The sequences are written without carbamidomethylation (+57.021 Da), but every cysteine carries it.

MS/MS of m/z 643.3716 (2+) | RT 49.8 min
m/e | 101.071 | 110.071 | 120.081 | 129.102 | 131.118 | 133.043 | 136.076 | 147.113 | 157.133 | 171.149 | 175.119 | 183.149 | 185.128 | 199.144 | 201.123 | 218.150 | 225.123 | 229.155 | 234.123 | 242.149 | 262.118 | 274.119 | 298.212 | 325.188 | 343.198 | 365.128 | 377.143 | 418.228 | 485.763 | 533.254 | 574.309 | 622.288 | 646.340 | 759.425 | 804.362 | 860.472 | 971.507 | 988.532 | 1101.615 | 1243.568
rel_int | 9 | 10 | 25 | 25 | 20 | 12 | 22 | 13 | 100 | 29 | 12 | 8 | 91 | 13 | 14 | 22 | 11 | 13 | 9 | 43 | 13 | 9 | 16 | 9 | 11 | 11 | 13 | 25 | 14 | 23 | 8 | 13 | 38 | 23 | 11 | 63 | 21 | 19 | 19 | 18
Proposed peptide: AILQTILDAEAK
Estimated confidence: 0.99
Modified residues: none
Molecular formula: C57H100N14O19
Calculated monoisotopic mass: 1284.7289 Da
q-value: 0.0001
Precursor neutral mass: 1284.729 Da
Assigned peaks: Q immonium 101.071; y1-H2O+ 129.102; y1+ 147.113; a2+ 157.133; b2+ 185.128; y2-NH3+ 201.123; y2+ 218.150; int LQ 242.149; b3+ 298.212; int LQT-H2O 325.188; int LQT 343.198; y4+ 418.228; y9-H2O++ 485.763; y5+ 533.254; y6+ 646.340; y7+ 759.425; y8+ 860.472; y9-NH3+ 971.507; y9+ 988.532; y10+ 1101.615

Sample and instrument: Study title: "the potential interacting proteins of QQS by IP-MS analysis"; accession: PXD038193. Origin (species): Arabidopsis thaliana. Recorded for this sample: material: anthers; time: flower stage 12-15; genotype: wild type; extract: anti-FLAG immunoprecipitation. Digestion protease: trypsin. These are HCD spectra acquired on LTQ.